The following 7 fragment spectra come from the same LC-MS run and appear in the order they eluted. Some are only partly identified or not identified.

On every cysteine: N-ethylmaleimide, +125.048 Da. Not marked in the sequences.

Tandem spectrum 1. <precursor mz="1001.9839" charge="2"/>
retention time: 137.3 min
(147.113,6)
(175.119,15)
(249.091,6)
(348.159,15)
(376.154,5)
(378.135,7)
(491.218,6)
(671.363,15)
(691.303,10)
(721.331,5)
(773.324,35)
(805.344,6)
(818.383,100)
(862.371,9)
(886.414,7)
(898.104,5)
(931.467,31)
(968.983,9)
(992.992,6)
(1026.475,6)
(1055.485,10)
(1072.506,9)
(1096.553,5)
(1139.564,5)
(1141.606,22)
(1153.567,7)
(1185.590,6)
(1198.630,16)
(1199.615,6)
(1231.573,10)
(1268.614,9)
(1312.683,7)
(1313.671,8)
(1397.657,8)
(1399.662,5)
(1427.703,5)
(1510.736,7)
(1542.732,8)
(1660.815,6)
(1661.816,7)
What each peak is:
  147.11 y1
  1026.48 y8
  1139.56 y9
  1268.61 y10
  1397.66 y11
  1510.74 y12
  249.09 b2
  378.14 b3
  491.22 b4
  968.98 precursor-CH4SO 2+
Putative peptide: TM(ox)ELIEELTEDKENYK isolated at M+2 - good, 90%

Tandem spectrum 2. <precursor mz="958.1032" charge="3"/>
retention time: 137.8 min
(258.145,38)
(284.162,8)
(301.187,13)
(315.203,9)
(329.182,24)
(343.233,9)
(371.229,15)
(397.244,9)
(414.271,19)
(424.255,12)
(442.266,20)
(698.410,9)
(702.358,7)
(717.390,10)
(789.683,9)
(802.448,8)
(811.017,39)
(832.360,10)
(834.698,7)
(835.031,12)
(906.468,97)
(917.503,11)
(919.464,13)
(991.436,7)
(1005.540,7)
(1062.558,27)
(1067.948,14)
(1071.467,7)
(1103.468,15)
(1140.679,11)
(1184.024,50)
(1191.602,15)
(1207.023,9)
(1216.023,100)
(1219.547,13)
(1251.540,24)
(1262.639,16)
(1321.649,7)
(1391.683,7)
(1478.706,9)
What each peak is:
  717.39 y6
  917.50 y8
  1321.65 y12
  1067.95 y19 2+
  1103.47 y20 2+
  1216.02 y22 2+
  1251.54 y23 2+
  258.15 b3
  371.23 b4
  442.27 b5
  1071.47 y20-CH4SO 2+
  1184.02 y22-CH4SO 2+
  1207.02 y22-H2O 2+
  1219.55 y23-CH4SO 2+
  424.26 b5-H2O
  343.23 a4
  414.27 a5
Putative peptide: TGVIAPQAGM(diox)DAEYDAAM(ox)DSIGEVEKR - speculative, 35% or something else - fair, 65%

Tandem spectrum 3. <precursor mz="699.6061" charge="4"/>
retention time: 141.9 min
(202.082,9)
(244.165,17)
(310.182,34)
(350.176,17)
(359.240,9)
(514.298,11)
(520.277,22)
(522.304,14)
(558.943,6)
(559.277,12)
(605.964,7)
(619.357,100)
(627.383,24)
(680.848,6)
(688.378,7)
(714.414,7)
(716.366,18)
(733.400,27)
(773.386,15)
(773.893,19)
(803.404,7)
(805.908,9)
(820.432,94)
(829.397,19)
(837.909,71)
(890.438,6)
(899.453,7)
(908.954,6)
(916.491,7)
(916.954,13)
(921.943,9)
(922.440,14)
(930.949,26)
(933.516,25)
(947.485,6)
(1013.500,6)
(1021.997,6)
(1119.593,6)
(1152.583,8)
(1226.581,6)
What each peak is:
  359.24 y3
  522.30 y4
  619.36 y5
  310.18 y5 2+
  733.40 y6
  820.43 y7
  933.52 y8
  1119.59 y9
  514.30 b5
  627.38 b6
  714.41 b7
  680.85 b12 2+
  716.37 b13 2+
  773.39 b14 2+
  837.91 b15 2+
  558.94 b15 3+
  930.95 b16 2+
  803.40 y7-NH3
  916.49 y8-NH3
  829.40 b15-NH3 2+
  921.94 b16-H2O 2+
  922.44 b16-NH3 2+
  1022.00 b18-H2O 2+
  202.08 SN internal
  559.28 b15 3+ isotope
  773.89 b14 2+ isotope
Putative peptide: KLSNAISNKM(ox)EQANEWLSNPYALR isolated at M+2 - firm, 99%

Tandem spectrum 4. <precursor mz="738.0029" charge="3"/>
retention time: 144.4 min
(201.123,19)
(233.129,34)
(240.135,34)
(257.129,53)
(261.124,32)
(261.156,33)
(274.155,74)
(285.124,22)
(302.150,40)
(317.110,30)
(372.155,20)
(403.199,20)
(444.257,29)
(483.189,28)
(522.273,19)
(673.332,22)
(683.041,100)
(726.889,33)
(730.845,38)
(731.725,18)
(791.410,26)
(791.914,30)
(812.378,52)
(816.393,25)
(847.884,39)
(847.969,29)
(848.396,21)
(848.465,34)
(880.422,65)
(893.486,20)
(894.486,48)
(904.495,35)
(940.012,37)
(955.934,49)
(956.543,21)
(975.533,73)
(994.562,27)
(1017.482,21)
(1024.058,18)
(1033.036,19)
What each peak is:
  261.16 y2
  880.42 y7
  1017.48 y8
  673.33 y11 2+
  730.85 y12 2+
  812.38 y13 2+
  955.93 y16 2+
  302.15 b2
  285.12 b2-NH3
  372.16 b3-NH3
  274.16 a2
Putative peptide: (+26)-QFSEAYDTNLHPM(ox)EFVNK - speculative, 35% or something else - fair, 65%

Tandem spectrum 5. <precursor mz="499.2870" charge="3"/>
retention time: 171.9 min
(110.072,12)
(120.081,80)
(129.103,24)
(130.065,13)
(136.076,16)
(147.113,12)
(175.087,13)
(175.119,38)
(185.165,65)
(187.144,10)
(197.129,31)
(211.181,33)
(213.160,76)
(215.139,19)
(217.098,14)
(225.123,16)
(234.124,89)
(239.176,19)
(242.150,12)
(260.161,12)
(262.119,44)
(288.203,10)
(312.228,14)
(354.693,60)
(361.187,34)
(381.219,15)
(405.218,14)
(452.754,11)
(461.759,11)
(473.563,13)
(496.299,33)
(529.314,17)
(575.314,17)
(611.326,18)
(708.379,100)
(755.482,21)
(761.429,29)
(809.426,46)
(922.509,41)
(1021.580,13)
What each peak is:
  175.12 y1
  496.30 y4
  611.33 y5
  708.38 y6
  354.69 y6 2+
  809.43 y7
  405.22 y7 2+
  922.51 y8
  461.76 y8 2+
  1021.58 y9
  262.12 b2
  361.19 b3
  452.75 y8-H2O 2+
  234.12 a2
  185.17 VL-CO internal
  187.14 LT-CO internal
  197.13 LT-H2O internal
  213.16 VL internal
  215.14 LT internal
  312.23 VLV internal
  110.07 imm(H)
  120.08 imm(F)
Putative peptide: NFVLVLTPDALHR isolated at M+1 - firm, 98%

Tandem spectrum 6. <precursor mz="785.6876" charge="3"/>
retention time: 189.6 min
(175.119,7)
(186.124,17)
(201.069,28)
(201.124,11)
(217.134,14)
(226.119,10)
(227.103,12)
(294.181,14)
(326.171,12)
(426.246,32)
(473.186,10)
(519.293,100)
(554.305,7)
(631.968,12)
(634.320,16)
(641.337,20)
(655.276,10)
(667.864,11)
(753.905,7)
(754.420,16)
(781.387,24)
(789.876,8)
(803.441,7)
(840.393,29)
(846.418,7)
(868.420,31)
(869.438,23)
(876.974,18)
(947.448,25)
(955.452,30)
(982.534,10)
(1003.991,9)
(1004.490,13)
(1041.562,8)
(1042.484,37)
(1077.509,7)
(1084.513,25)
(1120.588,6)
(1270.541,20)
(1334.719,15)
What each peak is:
  294.18 y2
  519.29 y4
  634.32 y5
  781.39 y6
  868.42 y7
  955.45 y8
  1042.48 y9
  1270.54 y10
  186.12 b2
  840.39 b7
  1084.51 b9
  201.12 VT internal
  226.12 PQ internal
  227.10 PE internal
  326.17 PEV internal
  473.19 CPF internal
  655.28 PEVTC internal
Putative peptide: GKPEVTCPFCSSSFDPQFK isolated at M+1 - firm, 99%

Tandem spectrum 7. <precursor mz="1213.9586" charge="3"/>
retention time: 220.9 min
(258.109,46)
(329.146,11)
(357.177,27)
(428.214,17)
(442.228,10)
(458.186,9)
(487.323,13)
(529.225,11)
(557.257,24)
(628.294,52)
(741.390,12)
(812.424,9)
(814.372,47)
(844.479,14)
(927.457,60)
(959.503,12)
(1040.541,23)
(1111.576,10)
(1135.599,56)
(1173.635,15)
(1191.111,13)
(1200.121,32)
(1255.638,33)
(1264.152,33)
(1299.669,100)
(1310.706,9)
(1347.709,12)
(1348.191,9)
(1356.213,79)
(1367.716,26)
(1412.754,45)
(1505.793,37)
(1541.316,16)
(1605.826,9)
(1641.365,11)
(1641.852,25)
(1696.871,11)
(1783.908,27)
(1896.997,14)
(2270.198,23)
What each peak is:
  487.32 y4
  844.48 y7
  959.50 y8
  1173.64 y10
  1310.71 y11
  1367.72 y12
  1696.87 y15
  1783.91 y16
  1897.00 y17
  2270.20 y20
  1135.60 y20 2+
  1200.12 y21 2+
  1264.15 y22 2+
  1299.67 y23 2+
  1356.21 y24 2+
  1412.75 y25 2+
  1505.79 y26 2+
  1541.32 y27 2+
  1605.83 y28 2+
  1641.37 y29 2+
  258.11 b3
  357.18 b4
  428.21 b5
  557.26 b6
  628.29 b7
  814.37 b8
  927.46 b9
  1040.54 b10
  1111.58 b11
  1191.11 y21-H2O 2+
  1255.64 y22-NH3 2+
  1347.71 y24-NH3 2+
  329.15 AQE internal
  442.23 IAQE internal
Putative peptide: DAAVAEAWLIAQEPYLLSSELGHTIDEVENLIK isolated at M+2 - firm, 99%

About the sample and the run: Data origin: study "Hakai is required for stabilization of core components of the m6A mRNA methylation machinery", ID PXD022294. Sampled organism(s): Drosophila melanogaster. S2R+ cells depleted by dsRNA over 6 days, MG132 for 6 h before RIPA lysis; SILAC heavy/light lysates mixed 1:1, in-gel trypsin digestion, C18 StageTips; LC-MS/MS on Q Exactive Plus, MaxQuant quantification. Experimental condition: strain: S2R+; material: cells; genotype: control knockdown (lacZ dsRNA). Digestion: trypsin. Instrument: Q Exactive Plus, HCD.